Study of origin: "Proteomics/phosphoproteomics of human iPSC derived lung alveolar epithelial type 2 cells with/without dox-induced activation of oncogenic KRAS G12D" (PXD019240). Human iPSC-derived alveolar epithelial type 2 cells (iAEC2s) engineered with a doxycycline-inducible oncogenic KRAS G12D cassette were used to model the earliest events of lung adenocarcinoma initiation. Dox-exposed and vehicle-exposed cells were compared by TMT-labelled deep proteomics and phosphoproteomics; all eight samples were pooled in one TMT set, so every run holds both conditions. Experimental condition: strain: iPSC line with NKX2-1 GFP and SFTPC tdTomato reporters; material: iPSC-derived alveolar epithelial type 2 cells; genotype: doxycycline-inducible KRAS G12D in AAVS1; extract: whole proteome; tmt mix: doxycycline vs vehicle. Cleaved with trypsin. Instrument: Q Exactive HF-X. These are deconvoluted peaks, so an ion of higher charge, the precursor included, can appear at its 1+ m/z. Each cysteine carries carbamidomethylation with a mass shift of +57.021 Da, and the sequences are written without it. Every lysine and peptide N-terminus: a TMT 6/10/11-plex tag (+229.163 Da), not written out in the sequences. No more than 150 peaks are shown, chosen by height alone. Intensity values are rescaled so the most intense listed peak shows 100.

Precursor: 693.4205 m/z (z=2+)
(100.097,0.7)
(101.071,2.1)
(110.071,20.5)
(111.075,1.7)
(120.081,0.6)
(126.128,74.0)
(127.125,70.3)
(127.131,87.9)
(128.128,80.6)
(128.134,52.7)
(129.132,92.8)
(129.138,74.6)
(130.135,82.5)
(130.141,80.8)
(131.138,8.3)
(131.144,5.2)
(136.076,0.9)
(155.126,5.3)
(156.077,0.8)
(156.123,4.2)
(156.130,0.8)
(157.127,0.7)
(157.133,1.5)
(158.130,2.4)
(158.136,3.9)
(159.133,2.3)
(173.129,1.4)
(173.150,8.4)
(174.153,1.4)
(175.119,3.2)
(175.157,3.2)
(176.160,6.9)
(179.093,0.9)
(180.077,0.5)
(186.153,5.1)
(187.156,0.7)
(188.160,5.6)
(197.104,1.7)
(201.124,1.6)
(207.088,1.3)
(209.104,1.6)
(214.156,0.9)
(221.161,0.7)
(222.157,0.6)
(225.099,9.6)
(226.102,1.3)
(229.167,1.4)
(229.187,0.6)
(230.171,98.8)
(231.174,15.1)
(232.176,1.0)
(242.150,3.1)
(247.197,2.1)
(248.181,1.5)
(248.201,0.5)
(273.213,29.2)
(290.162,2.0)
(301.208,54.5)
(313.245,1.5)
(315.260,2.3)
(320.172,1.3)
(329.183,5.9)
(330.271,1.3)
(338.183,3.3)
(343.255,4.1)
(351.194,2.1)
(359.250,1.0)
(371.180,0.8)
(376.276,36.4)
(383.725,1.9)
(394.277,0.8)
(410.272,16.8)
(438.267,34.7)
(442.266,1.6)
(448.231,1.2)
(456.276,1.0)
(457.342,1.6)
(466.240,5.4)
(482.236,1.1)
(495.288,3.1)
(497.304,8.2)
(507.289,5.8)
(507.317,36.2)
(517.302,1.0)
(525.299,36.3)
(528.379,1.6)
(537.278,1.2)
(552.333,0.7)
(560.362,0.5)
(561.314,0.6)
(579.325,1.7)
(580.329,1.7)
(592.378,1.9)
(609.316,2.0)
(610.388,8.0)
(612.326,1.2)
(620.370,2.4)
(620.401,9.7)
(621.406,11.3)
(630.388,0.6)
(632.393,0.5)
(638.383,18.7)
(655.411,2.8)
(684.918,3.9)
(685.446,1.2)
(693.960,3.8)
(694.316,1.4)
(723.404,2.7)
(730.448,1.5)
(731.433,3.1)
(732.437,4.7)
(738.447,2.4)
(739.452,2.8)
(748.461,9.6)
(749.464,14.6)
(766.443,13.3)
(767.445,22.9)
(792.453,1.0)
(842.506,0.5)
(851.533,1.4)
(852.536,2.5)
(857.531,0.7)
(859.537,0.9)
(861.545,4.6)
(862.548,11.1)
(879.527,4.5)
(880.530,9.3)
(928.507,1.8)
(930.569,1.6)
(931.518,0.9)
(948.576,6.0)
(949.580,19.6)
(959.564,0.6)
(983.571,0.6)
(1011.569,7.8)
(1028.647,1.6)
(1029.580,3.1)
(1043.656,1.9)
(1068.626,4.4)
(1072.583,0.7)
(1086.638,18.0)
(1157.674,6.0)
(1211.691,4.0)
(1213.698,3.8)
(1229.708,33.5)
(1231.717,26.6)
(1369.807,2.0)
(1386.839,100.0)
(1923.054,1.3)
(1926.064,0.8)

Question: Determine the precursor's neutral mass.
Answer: Taking the proton mass 1.00728 off the m/z and then multiplying by 2 gives 1384.826 Da.

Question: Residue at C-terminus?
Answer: K, that is, lysine.

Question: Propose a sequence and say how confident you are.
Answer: AHSIQIMK
Confidence: 99%

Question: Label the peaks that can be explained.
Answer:
mz,ion
101.071,immonium Q
110.071,immonium H
111.075,immonium H iso1
126.128,tag reporter
127.125,tag reporter
127.131,tag reporter
128.128,tag reporter
128.134,tag reporter
129.132,tag reporter
129.138,tag reporter
130.135,tag reporter
130.141,tag reporter
131.138,tag reporter
131.144,tag reporter
230.171,whole tag
231.174,whole tag iso1
232.176,whole tag iso2
273.213,a1
301.208,b1
320.172,int. HSI-H2O
329.183,int. SIQ
338.183,int. HSI
359.250,y1-NH3
376.276,y1
383.725,b5^2+
410.272,a2
438.267,b2
442.266,int. SIQI
466.240,int. HSIQ
497.304,a3
507.289,b3-H2O
507.317,y2
525.299,b3
610.388,a4
620.370,b4-H2O
620.401,y3
638.383,b4
730.448,y4-H2O
731.433,y4-NH3
738.447,a5
748.461,y4
766.443,b5
851.533,a6
861.545,y5
879.527,b6
930.569,y6-H2O
948.576,y6

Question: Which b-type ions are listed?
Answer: b1, b2, b3, b4, b5 and b6.

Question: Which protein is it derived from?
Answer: Large ribosomal subunit protein eL20 (RPL18A, Q02543), residues 121 to 128.